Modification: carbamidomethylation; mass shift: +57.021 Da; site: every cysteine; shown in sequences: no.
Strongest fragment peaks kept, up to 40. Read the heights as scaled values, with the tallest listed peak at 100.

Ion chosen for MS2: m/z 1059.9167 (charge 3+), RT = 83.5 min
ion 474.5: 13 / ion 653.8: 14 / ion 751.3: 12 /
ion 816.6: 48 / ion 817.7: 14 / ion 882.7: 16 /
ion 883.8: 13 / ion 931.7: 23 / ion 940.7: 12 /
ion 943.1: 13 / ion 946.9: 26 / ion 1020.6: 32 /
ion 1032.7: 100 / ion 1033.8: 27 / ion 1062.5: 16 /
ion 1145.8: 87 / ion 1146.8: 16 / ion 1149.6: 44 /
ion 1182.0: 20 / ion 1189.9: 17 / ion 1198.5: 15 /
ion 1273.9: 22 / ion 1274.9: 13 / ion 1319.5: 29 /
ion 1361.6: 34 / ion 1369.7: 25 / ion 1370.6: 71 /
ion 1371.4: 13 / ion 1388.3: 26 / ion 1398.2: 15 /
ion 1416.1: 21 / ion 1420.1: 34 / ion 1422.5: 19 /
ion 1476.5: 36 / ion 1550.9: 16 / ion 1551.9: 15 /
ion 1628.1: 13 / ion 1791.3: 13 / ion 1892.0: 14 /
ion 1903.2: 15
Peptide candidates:
1) INIVTEIVKEFELVYNKLTDTQLAEVR, 99%
Modifications: none; Calculated mass: 3176.7333 Da; Mass error: -1.6 ppm; Share of listed intensity explained: 60%; Bond coverage: 14 of 26; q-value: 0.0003; Residues whose order the peaks leave open: I1-T5, E6-I7, K9-F11, L13-V14, T21-L23, E25-R27
Ions assigned:
474.5 → y4
816.6 → y7
817.7 → y7 iso1
882.7 → b8
931.7 → y8
946.9 → y16^2 or y24^3
1032.7 → y9
1033.8 → y9 iso1
1145.8 → y10
1146.8 → y10 iso1
1182.0 → b20^2
1198.5 → y20^2
1273.9 → y11
1274.9 → y11 iso1
1319.5 → y22^2
1369.7 → y23^2 or y12-18
1388.3 → b24^2
1416.1 → b12
1550.9 → y13
1551.9 → y13 iso1
1628.1 → b14
1791.3 → b15
1892.0 → y16

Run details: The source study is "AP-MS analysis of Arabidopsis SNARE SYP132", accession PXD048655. The sample derives from Arabidopsis thaliana. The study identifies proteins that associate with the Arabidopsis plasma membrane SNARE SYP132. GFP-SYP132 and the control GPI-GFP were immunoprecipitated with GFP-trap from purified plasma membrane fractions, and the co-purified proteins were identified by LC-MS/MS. The sample: material: plasma membrane fraction, GFP-trap co-immunoprecipitate. Enzymatic digestion was performed using trypsin. Which instrument and fragmentation? LTQ Orbitrap Elite and CID. The fragment scans are low resolution (about ±0.5 m/z).